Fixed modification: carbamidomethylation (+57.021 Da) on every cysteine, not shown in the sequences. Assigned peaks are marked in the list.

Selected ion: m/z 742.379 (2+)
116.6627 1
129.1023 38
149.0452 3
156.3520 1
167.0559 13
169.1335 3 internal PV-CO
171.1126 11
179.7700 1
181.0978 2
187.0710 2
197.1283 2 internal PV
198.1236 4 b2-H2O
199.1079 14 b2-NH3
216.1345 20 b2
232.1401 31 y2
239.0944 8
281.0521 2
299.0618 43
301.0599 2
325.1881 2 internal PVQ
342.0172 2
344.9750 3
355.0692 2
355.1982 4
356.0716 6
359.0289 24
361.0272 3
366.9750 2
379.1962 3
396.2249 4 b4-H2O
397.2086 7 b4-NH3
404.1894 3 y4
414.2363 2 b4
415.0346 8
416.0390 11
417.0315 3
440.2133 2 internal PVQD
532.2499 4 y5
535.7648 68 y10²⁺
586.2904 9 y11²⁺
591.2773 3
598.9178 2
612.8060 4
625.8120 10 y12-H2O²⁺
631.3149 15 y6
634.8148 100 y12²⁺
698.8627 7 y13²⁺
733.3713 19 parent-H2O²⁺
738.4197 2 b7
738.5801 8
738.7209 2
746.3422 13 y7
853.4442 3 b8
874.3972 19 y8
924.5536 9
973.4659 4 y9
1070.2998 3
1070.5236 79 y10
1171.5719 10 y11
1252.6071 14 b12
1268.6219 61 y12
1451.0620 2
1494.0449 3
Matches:
1. SKPTPVQDVQGDGR [0.99]
Modified residues: none
Calculated monoisotopic mass: 1482.7427 Da
Bonds covered: 11 of 13
From protein: Platelet-activating factor acetylhydrolase IB subunit alpha1 (PAFAH1B3, Q15102)
Protein positions: 9-22
Species: Homo sapiens
Observed mass: 1482.743 Da

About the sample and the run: Source species: Homo sapiens. Ions fragmented via HCD.